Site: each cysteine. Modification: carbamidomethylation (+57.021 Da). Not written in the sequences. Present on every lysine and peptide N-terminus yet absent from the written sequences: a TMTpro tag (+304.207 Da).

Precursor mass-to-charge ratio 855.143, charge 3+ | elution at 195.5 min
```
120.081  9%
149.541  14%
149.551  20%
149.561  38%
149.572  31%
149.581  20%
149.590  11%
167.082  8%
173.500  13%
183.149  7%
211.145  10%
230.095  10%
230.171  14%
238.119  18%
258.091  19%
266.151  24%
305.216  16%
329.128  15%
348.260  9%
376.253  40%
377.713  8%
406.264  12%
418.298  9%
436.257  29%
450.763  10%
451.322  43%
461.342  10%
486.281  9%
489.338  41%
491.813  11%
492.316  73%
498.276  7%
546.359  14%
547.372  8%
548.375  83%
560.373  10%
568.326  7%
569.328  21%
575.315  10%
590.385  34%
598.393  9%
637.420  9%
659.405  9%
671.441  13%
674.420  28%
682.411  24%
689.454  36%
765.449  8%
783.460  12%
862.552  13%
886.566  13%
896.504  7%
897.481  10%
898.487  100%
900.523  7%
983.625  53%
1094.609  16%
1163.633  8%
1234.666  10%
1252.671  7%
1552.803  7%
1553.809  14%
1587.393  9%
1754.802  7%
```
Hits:
1. TYITDPVSAPCAPPLQPK (99%)
Share of listed intensity explained: 51%
Precursor neutral mass: 2562.407 Da
Peak labels:
183.149,int(PL-CO)
211.145,int(PL)
230.095,int(PC-CO)
258.091,int(PC)
266.151,int(APP)
305.216,whole tag
329.128,int(APC)
406.264,b1
436.257,int(PPLQ)
451.322,y1
492.316,y6²⁺
548.375,y2
569.328,b2
659.405,y3-NH3
682.411,b3
765.449,b4-H2O
783.460,b4
886.566,y5
898.487,b5
983.625,y6
1094.609,b7
1163.633,b8-H2O
1234.666,b9-H2O
1252.671,b9

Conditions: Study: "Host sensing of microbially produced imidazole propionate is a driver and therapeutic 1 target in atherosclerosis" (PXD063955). The sample derives from Mus musculus. The protease here was trypsin. MS instrument: Orbitrap Fusion | fragmentation: HCD.